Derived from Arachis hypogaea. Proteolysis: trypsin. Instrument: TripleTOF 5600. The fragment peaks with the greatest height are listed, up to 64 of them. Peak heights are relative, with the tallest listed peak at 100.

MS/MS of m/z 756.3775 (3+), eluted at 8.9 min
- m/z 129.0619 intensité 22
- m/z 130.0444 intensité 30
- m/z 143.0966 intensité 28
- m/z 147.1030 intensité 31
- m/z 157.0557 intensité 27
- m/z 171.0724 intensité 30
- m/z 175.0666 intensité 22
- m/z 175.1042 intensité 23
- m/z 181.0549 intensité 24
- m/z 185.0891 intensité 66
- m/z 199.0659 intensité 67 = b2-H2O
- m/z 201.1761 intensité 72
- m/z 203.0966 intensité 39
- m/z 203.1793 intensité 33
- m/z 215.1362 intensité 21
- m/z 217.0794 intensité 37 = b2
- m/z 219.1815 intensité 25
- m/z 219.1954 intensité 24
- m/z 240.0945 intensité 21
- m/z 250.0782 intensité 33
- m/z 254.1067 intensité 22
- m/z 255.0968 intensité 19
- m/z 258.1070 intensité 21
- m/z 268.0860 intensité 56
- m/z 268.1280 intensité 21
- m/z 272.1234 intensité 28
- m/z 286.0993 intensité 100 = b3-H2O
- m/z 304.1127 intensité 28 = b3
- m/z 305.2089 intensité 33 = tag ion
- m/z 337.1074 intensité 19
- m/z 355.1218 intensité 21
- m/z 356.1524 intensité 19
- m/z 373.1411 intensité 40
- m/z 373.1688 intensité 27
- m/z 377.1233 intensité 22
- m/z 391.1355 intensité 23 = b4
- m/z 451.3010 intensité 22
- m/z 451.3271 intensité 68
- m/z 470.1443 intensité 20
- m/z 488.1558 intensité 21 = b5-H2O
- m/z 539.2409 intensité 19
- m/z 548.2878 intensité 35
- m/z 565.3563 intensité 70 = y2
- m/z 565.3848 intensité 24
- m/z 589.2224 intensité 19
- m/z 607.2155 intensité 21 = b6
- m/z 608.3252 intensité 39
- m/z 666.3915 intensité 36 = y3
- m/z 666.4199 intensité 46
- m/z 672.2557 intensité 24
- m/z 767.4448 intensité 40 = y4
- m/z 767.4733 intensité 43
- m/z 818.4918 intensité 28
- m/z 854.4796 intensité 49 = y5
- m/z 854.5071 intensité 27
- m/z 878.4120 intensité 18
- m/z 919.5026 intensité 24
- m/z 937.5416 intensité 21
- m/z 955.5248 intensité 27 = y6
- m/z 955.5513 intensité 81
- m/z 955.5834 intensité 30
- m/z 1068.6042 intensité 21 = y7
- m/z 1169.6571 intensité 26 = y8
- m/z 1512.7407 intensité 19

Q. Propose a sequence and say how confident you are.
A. [+42.0106]-SSSSDTTTTSTTLTSTTNK[+304.2054], probability 99%